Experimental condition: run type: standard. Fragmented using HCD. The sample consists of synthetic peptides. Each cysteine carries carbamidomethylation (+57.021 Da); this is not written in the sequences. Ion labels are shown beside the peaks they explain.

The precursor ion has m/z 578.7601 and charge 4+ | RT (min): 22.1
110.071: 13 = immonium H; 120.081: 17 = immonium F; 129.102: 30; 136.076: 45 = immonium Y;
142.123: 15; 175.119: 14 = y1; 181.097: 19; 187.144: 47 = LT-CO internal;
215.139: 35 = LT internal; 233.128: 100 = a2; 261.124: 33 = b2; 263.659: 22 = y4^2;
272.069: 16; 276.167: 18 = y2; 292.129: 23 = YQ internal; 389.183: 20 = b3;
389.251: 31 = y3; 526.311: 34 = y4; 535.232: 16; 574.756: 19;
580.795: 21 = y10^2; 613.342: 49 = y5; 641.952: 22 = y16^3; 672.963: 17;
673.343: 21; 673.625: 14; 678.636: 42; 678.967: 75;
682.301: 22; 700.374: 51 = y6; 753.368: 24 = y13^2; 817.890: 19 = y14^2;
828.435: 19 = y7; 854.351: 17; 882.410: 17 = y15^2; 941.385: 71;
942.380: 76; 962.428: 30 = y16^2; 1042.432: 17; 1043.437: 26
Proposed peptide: PYQCEECGKAFNQSSHLTR
Confidence: 0.99
Modified residues: only the fixed ones | Formula: C96H146N30O33S2 | Monoisotopic mass: 2311.0110 Da | Cleavages seen: 13 of 18 | Observed mass: 2311.011 Da | Residues whose order the peaks leave open: P1-Y2, C7-K9, A10-N12